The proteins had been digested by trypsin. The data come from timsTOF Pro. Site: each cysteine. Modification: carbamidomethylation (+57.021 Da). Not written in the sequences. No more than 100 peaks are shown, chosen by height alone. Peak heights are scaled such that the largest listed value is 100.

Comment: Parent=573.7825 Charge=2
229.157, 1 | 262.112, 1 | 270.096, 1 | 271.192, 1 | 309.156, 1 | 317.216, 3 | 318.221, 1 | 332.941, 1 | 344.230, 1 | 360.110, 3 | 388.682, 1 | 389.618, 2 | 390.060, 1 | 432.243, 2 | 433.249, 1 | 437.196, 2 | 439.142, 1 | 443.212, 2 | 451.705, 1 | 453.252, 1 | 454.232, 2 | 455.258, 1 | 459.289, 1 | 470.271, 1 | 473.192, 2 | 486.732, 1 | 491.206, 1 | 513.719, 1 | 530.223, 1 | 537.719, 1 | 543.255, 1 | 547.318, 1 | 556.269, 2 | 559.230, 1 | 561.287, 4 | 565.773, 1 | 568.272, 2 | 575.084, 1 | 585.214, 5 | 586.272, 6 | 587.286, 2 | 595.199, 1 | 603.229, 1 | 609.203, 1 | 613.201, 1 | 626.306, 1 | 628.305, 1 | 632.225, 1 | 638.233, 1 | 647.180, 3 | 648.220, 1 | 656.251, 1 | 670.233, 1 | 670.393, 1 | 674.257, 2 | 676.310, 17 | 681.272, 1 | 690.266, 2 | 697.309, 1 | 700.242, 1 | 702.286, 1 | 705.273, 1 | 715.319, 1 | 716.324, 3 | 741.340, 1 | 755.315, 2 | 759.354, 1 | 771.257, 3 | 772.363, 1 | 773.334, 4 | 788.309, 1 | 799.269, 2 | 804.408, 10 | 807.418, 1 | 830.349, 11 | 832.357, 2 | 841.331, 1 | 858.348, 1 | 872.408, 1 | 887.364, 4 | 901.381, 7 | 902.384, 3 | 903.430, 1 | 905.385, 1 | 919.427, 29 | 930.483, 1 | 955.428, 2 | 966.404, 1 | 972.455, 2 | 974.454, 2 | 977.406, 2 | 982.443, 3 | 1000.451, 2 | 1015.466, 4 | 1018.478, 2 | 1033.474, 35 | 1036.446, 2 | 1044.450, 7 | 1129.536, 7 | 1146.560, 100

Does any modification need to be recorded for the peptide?
None.

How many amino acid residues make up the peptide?
Its length is 10 residues.

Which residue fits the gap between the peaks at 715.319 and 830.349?
Measured gap 115.030 versus residue mass 115.027: a match to aspartate (D).

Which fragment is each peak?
{"317.216": "y3", "432.243": "y4", "561.287": "y5", "676.310": "y6", "804.408": "y7", "919.427": "y8", "1033.474": "y9", "586.272": "b5", "715.319": "b6", "830.349": "b7", "901.381": "b8", "1000.451": "b9", "229.157": "y2-NH3", "451.705": "y8-NH3^2", "1015.466": "y9-H2O", "454.232": "b4-NH3", "568.272": "b5-H2O", "697.309": "b6-H2O", "982.443": "b9-H2O", "972.455": "a9", "1146.560": "parent", "473.192": "internal NDKD", "318.221": "y3 M+1", "433.249": "y4 M+1", "902.384": "b8 M+1"}

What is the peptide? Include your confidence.
LNDKDEDAVK
ID confidence: confident
Next best: none found

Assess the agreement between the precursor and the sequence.
Since the calculated m/z is 573.7855, the error works out to -5.2 ppm.

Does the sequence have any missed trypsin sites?
n = 1; after K4.

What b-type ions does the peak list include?
b5, b6, b7, b8 and b9.